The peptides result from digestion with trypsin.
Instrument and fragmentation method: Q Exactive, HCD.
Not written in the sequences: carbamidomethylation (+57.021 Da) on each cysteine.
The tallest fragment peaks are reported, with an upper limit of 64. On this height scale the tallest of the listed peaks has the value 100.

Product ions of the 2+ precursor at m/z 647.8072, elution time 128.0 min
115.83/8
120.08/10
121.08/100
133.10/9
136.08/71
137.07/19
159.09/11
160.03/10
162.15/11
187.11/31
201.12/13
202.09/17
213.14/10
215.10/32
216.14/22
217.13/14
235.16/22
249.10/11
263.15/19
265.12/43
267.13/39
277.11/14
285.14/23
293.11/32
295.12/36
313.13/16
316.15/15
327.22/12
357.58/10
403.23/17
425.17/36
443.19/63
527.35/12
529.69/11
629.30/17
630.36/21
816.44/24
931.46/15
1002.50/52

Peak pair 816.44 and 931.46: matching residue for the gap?
The separation is 115.02, consistent with aspartate (D) at residue mass 115.03.

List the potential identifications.
YEADWNIVER
Match probability: 0.99

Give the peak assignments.
Imm-Y 136.08
Imm-W 159.09
a2 265.12
b2 293.11
y3 403.23
y5 630.36
y6 816.44
y7 931.46
y8 1002.50

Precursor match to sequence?
Error +0.7 ppm vs. calculated m/z 647.8068.

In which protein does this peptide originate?
phosphoglycerate mutase (2,3-diphosphoglycerate-independent) (LOC112277448, A9TEP2), residues 217 to 226.